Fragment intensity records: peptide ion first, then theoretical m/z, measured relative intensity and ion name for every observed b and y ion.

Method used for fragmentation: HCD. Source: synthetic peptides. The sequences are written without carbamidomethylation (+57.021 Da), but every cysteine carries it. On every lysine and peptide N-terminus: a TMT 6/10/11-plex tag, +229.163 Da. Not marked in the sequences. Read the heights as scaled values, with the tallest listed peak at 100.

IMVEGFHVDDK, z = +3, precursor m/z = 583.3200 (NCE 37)
343.254  21 b1
376.276  46 y1
421.732  28 y5++
474.295  26 b2
491.303  41 y2
522.281  15 b7++
523.777  4 y7++
571.815  2 b8++
573.363  21 b3
606.330  100 y3
629.329  2 b9++
637.833  3 y9++
686.842  2 b10++
702.406  20 b4
705.398  77 y4
759.427  64 b5
842.457  8 y5
906.496  59 b6
1043.555  2 b7
1046.547  2 y7

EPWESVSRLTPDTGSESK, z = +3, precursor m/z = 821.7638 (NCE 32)
359.213  89 b1
376.276  22 y1
463.308  22 y2
600.814  11 b8++
736.404  11 y5
771.387  11 b4
813.920  78 b12++
837.452  56 y6
846.952  22 y14++
1044.520  11 b7
1049.531  33 y8
1053.039  100 y17++

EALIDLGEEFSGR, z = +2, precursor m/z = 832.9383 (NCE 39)
175.119  32 y1
232.140  6 y2
319.172  9 y3
359.213  61 b1
430.250  60 b2
466.241  34 y4
543.334  59 b3
595.283  27 y5
656.418  24 b4
724.326  3 y6
771.445  92 b5
781.348  15 y7
884.529  16 b6
894.432  100 y8
941.551  13 b7
1009.458  19 y9
1070.593  14 b8
1122.543  17 y10
1199.636  12 b9
1235.627  14 y11
1306.664  24 y12
1346.704  1 b10
1490.758  6 b12